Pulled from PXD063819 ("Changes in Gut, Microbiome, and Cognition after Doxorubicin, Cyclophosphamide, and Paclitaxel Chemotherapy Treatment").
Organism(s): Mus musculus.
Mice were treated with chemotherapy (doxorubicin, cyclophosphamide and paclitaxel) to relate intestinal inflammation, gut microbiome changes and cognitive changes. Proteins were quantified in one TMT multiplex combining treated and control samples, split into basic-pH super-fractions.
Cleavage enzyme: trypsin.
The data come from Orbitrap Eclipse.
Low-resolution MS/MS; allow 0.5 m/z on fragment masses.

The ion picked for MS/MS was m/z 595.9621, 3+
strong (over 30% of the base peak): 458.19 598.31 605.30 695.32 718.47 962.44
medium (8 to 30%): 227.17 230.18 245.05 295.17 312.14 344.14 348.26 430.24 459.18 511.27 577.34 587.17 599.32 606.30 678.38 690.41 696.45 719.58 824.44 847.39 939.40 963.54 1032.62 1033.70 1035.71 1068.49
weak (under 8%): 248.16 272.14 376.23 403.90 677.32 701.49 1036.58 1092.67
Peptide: [+229.1629]-NNFLEDEPSAQHR (high)
Calculated mass: 1784.8645 Da
Intensity explained: 83%
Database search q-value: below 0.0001
Organism: Mus musculus
Residues whose order the peaks leave open: A10-Q11, H12-R13
Labelled peaks:
y2-NH3	295.17
y2	312.14
b1	344.14
y6^2	348.26
y7-H2O^2	403.90
a2	430.24
b2	458.19
b2 isotope	459.18
y4	511.27
a3	577.34
y5	598.31
y5 isotope	599.32
b3	605.30
b3 isotope	606.30
y6-H2O	677.32
a4	690.41
y6	695.32
y6 isotope	696.45
b4-NH3	701.49
b4	718.47
b4 isotope	719.58
y7	824.44
b5	847.39
y8	939.40
b6	962.44
b6 isotope	963.54
y9	1068.49